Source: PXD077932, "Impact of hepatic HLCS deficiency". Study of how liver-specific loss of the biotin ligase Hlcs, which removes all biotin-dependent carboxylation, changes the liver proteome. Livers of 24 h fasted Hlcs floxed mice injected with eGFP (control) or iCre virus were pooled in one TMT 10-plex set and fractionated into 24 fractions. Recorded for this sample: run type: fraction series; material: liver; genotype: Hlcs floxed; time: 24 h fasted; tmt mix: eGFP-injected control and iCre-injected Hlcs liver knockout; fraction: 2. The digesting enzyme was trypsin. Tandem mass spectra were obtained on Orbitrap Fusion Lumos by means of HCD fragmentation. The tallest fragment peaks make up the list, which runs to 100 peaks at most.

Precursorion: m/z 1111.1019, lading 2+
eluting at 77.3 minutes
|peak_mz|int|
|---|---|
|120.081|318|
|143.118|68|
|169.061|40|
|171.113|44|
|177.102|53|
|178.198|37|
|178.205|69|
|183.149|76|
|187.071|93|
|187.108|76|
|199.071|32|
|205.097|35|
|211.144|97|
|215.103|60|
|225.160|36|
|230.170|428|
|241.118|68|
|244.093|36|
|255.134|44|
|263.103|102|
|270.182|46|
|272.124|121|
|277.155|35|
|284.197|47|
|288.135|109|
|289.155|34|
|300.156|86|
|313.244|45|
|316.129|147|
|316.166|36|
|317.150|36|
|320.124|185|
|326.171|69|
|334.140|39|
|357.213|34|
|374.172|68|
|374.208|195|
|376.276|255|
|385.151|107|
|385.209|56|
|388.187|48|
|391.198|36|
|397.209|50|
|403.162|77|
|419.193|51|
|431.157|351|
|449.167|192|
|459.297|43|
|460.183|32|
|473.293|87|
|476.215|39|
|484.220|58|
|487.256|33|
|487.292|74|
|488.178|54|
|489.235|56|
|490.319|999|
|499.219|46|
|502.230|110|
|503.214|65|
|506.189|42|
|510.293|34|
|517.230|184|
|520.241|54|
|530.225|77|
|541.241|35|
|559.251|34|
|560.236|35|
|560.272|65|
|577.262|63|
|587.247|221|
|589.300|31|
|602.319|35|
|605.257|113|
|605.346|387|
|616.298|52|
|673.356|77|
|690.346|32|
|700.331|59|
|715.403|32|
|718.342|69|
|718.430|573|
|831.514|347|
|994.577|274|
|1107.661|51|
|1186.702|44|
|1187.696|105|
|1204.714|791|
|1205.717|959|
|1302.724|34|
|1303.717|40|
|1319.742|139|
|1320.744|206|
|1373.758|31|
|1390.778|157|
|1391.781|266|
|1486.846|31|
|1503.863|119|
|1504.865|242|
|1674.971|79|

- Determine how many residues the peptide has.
  Residues: 18.

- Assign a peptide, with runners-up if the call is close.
  1. EGFDVGIIADPLYILDNK[TMT6plex]: very high, 99%

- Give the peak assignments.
  120.081  F immonium
143.118  internal GI-CO
169.061  b2-H2O
171.113  internal GI
177.102  internal GF-CO
183.149  internal PL-CO
187.071  b2
187.108  internal DV-CO
205.097  internal GF
211.144  internal PL
215.103  internal DV
230.170  cleaved tag
263.103  internal FD
270.182  internal VGI
272.124  internal DVG
277.155  internal LY
284.197  internal GII
300.156  internal IAD
316.129  b3-H2O
320.124  internal GFD
326.171  internal DPL
334.140  b3
374.208  internal PLY
376.276  y1
385.209  internal DVGI
397.209  internal IADP
419.193  internal GFDV
431.157  b4-H2O
449.167  b4
473.293  y2-NH3
487.292  internal PLYI
489.235  internal DPLY
490.319  y2
530.225  b5-H2O
577.262  a6
587.247  b6-H2O
605.257  b6
605.346  y3
690.346  a7
700.331  b7-H2O
715.403  internal PLYILD
718.342  b7
718.430  y4
831.514  y5
994.577  y6
1107.661  y7
1186.702  y8-H2O
1187.696  y8-NH3
1204.714  y8
1205.717  y8 isotope
1302.724  y9-NH3
1303.717  y9-NH3 isotope
1319.742  y9
1320.744  y9 isotope
1373.758  y10-NH3
1390.778  y10
1391.781  y10 isotope
1486.846  y11-NH3
1503.863  y11

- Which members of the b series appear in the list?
  b2, b3, b4, b6 and b7.

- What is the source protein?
  Long-chain fatty acid transport protein 5 (Slc27a5, Q4LDG0), residues 650 to 667.

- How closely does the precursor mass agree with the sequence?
  We calculate m/z 1111.1013, so the error is +0.5 ppm.

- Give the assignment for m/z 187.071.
  Ion b2 is the peak at m/z 187.071: the first 2 residues (EG), charge 1+.